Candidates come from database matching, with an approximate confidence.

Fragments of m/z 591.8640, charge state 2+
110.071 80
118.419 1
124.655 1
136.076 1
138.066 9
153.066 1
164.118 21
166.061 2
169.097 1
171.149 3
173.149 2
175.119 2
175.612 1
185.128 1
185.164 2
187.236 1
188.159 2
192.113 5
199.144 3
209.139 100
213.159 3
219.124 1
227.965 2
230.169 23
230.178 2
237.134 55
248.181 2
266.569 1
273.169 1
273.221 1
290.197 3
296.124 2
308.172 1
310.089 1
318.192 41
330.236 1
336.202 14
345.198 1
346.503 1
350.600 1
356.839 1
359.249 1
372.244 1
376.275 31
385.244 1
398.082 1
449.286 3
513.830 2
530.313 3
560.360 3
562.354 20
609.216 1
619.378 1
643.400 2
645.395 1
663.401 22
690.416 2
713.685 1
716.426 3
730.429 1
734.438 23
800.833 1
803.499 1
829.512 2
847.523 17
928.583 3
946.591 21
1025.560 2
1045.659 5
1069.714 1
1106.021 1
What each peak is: 110.071: Imm-H, 171.149: int VV-CO, 185.128: int IA, 185.164: int VI-CO, 199.144: int VV, 209.139: a2, 213.159: int VI, 219.124: b2-H2O, 230.169: tag ion, 237.134: b2, 318.192: b3-H2O, 336.202: b3, 359.249: y1-NH3, 376.275: y1, 385.244: int VIAT, 449.286: b4, 562.354: y2, 645.395: y3-H2O, 663.401: y3, 716.426: y4-H2O, 734.438: y4, 829.512: y5-H2O, 847.523: y5, 928.583: y6-H2O, 946.591: y6, 1045.659: y7
Best hit: HVVIATWK(tmt), near certain
Modifications: a TMT 6/10/11-plex tag on K8; Chemical formula: C54[13C]4H92N13[15N]O12; Theoretical neutral mass: 1181.7124 Da; Backbone bonds with an ion: 7 of 7; Protein's organism: Drosophila melanogaster; Order not fixed by the main ion series: none

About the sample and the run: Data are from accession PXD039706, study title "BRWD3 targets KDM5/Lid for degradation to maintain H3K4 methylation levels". Biological source: Drosophila melanogaster. Sample details: material: embryos; time: 18-24 h after egg laying; extract: anti-HA immunoprecipitation; mixed conditions: BRWD3-HA IP and Oregon-R control IP, 3 replicates each. Enzymatic digestion was performed using trypsin. Instrument: Orbitrap Fusion; fragmentation: HCD.